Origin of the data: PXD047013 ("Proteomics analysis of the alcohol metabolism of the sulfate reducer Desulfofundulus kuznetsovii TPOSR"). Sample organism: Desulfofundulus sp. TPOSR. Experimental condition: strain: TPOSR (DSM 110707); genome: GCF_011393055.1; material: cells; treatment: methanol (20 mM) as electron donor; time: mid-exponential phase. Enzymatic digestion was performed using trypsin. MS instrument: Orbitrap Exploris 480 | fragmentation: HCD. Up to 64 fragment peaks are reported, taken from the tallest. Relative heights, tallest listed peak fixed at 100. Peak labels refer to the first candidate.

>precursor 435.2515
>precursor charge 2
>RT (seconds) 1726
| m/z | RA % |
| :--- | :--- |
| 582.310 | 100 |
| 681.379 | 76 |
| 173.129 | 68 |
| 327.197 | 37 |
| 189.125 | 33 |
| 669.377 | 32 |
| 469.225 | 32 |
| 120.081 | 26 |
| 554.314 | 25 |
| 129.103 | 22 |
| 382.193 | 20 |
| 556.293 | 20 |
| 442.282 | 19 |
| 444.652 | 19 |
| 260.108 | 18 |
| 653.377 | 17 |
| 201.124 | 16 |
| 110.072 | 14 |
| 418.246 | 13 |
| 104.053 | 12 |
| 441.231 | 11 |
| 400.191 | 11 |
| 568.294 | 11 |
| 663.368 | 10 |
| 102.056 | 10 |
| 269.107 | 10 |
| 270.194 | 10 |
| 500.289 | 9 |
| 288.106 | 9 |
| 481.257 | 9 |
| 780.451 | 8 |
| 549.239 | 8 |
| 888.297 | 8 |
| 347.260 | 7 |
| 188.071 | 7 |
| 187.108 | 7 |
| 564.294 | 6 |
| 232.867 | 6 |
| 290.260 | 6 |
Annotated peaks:
m/z 582.310: b5
m/z 681.379: b6
m/z 173.129: a2
m/z 189.125: y2
m/z 669.377: y6
m/z 469.225: b4
m/z 554.314: a5
m/z 382.193: internal LMH
m/z 201.124: b2
m/z 110.072: imm H
m/z 104.053: imm M
m/z 441.231: a4
m/z 663.368: b6-H2O
m/z 269.107: internal MH
m/z 780.451: b7
m/z 564.294: b5-H2O
What it could be:
  SLMHLVVA (confident, 98%)
PTMs: none
Molecular formula: C39H68N10O10S
Error: +5.0 ppm
Backbone bonds with an ion: 5 of 7
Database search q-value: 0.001
Observed mass: 868.488 Da
Termini: one end was not made by the enzyme
Order not shown by the fragments: S1-L2, M3-H4